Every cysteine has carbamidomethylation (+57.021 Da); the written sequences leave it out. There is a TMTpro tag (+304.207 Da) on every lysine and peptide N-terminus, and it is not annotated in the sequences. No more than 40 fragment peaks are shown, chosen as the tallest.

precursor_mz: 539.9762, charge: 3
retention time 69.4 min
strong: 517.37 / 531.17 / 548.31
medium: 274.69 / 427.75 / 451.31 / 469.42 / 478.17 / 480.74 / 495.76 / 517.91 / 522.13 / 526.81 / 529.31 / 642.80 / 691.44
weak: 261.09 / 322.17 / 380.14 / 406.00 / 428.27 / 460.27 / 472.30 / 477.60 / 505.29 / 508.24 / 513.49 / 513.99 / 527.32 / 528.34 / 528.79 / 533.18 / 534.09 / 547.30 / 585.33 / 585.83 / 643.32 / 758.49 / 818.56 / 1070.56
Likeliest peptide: CLLYTDPK - fairly confident
Modified residues: only the fixed ones | Molecular formula: C61[13C]14H122N12[15N]4O20S | Calculated mass: 1616.9093 Da | Bonds covered: 5 of 7 | Protein match: Putative restriction endonuclease domain-containing protein (KY5_3611, A0A291QAB6) | Residues: 154-161 | Species: Streptomyces formicae | Measured neutral mass: 1616.907 Da | Order not shown by the fragments: C1-L3
Fragment assignments: y2 = 548.31; b4 2+ = 427.75; y2 2+ = 274.69; b3 = 691.44; b6-H2O 2+ = 526.81; b5-H2O 2+ = 469.42; b5 2+ = 478.17; y1 = 451.31; b6 = 1070.56; precursor-H2O 3+ = 534.09

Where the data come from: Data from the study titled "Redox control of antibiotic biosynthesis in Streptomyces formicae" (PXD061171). Source organism: Streptomyces formicae. Recorded for this sample: material: whole-cell biomass; medium: SFM agar; time: 5 days growth. Proteins were digested with trypsin. MS instrument: Orbitrap Eclipse | fragmentation: CID. Fragment tolerance: 0.5 m/z.